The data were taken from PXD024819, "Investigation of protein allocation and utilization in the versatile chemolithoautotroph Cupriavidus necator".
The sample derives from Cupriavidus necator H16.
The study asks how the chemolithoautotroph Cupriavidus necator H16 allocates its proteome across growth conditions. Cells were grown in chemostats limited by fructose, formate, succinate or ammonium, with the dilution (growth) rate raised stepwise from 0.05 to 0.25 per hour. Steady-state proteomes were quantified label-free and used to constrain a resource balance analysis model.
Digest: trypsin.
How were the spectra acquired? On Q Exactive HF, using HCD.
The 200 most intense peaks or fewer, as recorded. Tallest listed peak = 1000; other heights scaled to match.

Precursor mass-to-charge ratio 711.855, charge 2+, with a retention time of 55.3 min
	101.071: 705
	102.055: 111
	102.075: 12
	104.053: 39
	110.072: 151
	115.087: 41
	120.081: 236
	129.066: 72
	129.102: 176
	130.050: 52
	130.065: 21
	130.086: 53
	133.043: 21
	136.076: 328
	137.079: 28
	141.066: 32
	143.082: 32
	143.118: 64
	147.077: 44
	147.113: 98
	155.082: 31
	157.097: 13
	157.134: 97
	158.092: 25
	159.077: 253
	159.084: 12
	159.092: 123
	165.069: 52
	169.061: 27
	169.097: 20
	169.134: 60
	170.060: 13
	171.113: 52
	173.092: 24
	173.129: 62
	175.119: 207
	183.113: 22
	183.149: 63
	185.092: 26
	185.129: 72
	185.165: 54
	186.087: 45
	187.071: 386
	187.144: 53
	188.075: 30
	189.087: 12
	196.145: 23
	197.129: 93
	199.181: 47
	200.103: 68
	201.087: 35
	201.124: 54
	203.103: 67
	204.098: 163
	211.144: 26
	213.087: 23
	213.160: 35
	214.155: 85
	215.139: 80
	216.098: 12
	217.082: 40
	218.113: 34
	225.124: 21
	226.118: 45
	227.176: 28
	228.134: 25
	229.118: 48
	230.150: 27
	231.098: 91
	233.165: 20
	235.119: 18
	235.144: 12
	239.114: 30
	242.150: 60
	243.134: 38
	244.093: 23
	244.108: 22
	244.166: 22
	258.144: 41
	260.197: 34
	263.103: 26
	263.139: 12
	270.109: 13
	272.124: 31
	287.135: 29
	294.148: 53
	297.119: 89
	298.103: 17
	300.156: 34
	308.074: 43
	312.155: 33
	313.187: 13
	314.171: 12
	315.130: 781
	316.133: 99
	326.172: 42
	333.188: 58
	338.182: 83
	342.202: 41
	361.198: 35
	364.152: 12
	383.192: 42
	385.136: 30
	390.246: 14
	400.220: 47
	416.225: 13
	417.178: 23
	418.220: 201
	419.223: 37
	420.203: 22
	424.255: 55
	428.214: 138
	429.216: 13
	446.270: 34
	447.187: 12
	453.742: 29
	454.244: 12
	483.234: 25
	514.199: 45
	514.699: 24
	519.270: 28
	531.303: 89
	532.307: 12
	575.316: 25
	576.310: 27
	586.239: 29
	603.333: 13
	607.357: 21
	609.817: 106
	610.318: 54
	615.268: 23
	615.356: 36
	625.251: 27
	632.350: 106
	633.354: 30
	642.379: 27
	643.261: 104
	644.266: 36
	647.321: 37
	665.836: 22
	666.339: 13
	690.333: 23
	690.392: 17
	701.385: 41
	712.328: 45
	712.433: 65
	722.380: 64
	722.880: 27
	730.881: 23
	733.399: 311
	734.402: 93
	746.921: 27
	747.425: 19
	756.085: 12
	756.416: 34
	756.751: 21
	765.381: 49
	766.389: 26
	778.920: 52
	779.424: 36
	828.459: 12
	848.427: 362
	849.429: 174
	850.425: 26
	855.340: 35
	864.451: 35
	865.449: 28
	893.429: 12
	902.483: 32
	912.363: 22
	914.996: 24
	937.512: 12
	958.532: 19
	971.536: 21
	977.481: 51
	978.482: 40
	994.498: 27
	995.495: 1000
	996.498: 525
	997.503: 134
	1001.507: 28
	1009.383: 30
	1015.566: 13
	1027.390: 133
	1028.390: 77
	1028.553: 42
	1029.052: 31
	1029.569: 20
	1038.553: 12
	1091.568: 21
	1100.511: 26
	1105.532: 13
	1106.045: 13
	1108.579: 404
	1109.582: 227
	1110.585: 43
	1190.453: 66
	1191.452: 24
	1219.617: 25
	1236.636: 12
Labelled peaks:
175.119: y1 +R
361.198: y2 +W
418.220: y3 +G
531.303: y4 +I
632.350: y5 +T
733.399: y6 +T
848.427: y7 +D
995.495: y8 +F
1108.579: y9 +I
1236.636: y10 +Q
187.071: b2 +DA
315.130: b3 +Q
428.214: b4 +I
158.092: y1-NH3
977.481: y8-H2O
1219.617: y10-NH3
609.817: y10-H2O^2
169.061: b2-H2O
297.119: b3-H2O
298.103: b3-NH3
159.077: a2
287.135: a3
400.220: a4
143.118: int IG-CO
171.113: int IG
185.092: int TT-H2O
187.144: int TI-CO
189.087: int DT-CO
197.129: int TI-H2O
200.103: int AQ
203.103: int TT
214.155: int QI-CO
215.139: int TI
217.082: int DT
242.150: int QI
244.108: int GW
263.103: int FD
313.187: int AQI
364.152: int FDT
101.071: imm. Q
120.081: imm. F
159.092: imm. W
102.075: imm. Q 13C
188.075: b2 13C
316.133: b3 13C
419.223: y3 13C
429.216: b4 13C
532.307: y4 13C
610.318: y10-H2O^2 13C
633.354: y5 13C
734.402: y6 13C
849.429: y7 13C
850.425: y7 13C2
978.482: y8-H2O 13C
996.498: y8 13C
997.503: y8 13C2
1109.582: y9 13C
1110.585: y9 13C2
Putative peptide: DAQIFDTTIGWR (99%)
Modifications: none; Molecular formula: C64H95N17O20; Monoisotopic mass: 1421.6939 Da; Explained intensity: 59%; Bond coverage: 10 of 11; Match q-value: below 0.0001; Species: Cupriavidus necator; Precursor neutral mass: 1421.695 Da